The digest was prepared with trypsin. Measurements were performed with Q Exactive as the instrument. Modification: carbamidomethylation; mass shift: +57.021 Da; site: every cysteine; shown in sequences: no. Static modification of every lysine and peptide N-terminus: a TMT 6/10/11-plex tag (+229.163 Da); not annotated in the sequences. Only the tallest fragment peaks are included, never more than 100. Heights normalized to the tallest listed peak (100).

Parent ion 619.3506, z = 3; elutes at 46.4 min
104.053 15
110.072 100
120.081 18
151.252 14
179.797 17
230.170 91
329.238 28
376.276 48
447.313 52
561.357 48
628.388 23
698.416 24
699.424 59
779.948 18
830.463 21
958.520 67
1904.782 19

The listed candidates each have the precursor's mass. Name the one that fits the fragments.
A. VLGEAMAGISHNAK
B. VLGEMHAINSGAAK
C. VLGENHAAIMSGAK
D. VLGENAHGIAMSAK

The answer is A.

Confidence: 99%
Explained peaks:
104.053  immonium M
110.072  immonium H
230.170  whole tag
329.238  b1+
376.276  y1+
447.313  y2+
561.357  y3+
628.388  b4+
698.416  y4+
699.424  b5+
830.463  b6+
958.520  b8+